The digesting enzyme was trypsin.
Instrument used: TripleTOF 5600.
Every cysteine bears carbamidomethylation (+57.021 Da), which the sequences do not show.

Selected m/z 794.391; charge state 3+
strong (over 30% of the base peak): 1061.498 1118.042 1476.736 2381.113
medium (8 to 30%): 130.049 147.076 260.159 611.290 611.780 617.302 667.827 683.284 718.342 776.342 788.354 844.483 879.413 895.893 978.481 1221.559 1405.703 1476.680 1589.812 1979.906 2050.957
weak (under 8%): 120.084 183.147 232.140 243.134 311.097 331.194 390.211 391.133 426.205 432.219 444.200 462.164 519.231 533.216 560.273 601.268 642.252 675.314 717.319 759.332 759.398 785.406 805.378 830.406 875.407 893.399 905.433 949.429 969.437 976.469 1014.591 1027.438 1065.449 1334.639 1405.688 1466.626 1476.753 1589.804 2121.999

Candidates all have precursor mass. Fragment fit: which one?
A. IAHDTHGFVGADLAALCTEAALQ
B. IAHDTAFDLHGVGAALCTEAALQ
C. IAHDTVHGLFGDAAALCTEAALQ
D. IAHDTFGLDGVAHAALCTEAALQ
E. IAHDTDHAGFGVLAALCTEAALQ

Answer: A

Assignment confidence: 0.99
Fragment ions:
mz,ion
130.049,y1-17
147.076,y1
243.134,y2-17
260.159,y2
331.194,y3
462.164,CTEA internal
611.290,b12^2
667.827,b13^2
675.314,b6
875.407,b17^2
879.413,b8
905.433,y8
976.469,y9
978.481,b9
1061.498,b21^2
1118.042,b22^2
1221.559,b12
1334.639,b13
1405.688,b14
1476.736,b15
1589.804,b16
1979.906,b19
2050.957,b20
2121.999,b21